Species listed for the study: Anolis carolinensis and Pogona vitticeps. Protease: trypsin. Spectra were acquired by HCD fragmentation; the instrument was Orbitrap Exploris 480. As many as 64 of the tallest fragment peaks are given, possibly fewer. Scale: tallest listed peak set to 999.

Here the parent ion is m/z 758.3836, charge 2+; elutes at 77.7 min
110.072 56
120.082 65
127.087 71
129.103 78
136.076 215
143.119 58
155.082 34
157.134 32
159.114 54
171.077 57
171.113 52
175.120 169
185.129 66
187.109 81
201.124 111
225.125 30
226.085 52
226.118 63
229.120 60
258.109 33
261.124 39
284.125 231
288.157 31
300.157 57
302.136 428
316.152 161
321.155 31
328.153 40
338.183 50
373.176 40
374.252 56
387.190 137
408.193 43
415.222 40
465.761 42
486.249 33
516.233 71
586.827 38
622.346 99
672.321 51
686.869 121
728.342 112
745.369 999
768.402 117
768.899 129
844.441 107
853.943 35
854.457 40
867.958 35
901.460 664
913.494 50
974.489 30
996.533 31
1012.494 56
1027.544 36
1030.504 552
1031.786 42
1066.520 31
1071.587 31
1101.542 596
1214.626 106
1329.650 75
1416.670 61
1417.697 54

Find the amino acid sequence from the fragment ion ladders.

Neutral mass 1514.753 Da (precursor m/z 758.3836, 2+).

From the C-terminus, the y series, with water plus one proton (19.018) as its origin:
y1 175.120: +156.102 = R
y2 338.183: +163.063 = Y
y ion 745.369: +407.186 = a stretch of undetermined residues
y ion 844.441: +99.072 = V
y ion 901.460: +57.019 = G
y ion 1030.504: +129.044 = E
y ion 1101.542: +71.038 = A
y ion 1214.626: +113.084 = L/I
y ion 1329.650: +115.024 = D
y ion 1416.670: +87.020 = S
Last y ion to MH+: 99.09 = V

b series from the N-terminal end, starting value H+ (1.007):
b2 187.109: +186.102 = a gap that may be S + V (this step gives no order)
b3 302.136: +115.027 = D
b4 415.222: +113.086 = L/I
b ion 672.321: +257.099 = a gap that may be A + W, or C(+57.02) + P, or E + Q (this step gives no order)

That gives VSDLAEGV{407.186}YR; these steps do not settle the rest. L stands for leucine or isoleucine, which have the same mass.

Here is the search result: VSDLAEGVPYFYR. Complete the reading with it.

PYF accounts for the 407.186 gap (calc. 407.185).
Peptide mass: 1514.741 Da (calculated).

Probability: 0.99
Assigned peaks:
* 120.082 = imm. F
* 136.076 = imm. Y
* 157.134 = int. LA-CO
* 159.114 = a2
* 175.120 = y1
* 185.129 = int. LA
* 187.109 = b2
* 201.124 = int. DL-CO
* 229.120 = int. DL
* 258.109 = int. AEG
* 261.124 = int. PY
* 284.125 = b3-H2O
* 300.157 = int. DLA
* 302.136 = b3
* 316.152 = int. SDL
* 321.155 = y2-NH3
* 338.183 = y2
* 387.190 = int. SDLA
* 408.193 = int. PYF
* 415.222 = b4
* 672.321 = b7
* 728.342 = y5-NH3
* 745.369 = y5
* 844.441 = y6
* 901.460 = y7
* 1012.494 = y8-H2O
* 1030.504 = y8
* 1101.542 = y9
* 1214.626 = y10
* 1329.650 = y11
* 1416.670 = y12